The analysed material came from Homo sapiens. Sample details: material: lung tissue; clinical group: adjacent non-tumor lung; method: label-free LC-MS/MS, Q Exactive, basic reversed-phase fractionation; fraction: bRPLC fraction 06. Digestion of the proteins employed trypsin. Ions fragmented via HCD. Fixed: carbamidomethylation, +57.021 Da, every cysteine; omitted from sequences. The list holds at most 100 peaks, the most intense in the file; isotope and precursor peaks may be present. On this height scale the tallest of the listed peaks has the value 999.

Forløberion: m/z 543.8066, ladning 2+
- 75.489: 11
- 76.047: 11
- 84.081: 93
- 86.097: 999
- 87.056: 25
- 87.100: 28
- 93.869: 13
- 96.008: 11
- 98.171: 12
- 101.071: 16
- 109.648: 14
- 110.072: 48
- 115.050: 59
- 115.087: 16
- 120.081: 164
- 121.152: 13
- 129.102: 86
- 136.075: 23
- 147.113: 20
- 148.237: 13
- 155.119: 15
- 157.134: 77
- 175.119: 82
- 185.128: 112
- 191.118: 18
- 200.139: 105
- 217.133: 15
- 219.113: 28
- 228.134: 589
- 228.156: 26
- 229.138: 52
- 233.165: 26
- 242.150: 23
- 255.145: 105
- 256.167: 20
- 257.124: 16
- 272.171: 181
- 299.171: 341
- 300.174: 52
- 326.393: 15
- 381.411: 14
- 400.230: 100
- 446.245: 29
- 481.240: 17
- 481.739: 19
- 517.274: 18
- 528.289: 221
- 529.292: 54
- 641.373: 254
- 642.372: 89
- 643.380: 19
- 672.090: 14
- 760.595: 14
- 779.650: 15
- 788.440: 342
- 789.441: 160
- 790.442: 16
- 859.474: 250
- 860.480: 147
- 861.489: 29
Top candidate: (carb)-AIAFLQQPR
Assignment confidence: 99%
Chemical formula: C49H79N15O13
Monoisotopic mass: 1085.5982 Da
Mass error: +0.4 ppm
Share of listed intensity explained: 88%
Backbone bonds with an ion: 8 of 8
From protein: Trifunctional purine biosynthetic protein adenosine-3 (GART, P22102)
Position in protein: 425-433
Taxon: Homo sapiens
Observed mass: 1085.599 Da
Matched peaks: imm. L/I (86.097); a1 (87.056); imm. L/I 13C (87.100); imm. Q (101.071); b1 (115.050); imm. F (120.081); internal IA-28 (157.134); y1 (175.119); internal IA (185.128); internal AF-28 (191.118); a2 (200.139); internal AF (219.113); b2 (228.134); b2 13C (229.138); internal LQ (242.150); y2-17 (255.145); internal QQ (257.124); y2 (272.171); b3 (299.171); b3 13C (300.174); y3 (400.230); internal FLQQ (517.274); y4 (528.289); y4 13C (529.292); y5 (641.373); y5 13C (642.372); y5 13C2 (643.380); y6 (788.440); y6 13C (789.441); y6 13C2 (790.442); y7 (859.474); y7 13C (860.480); y7 13C2 (861.489)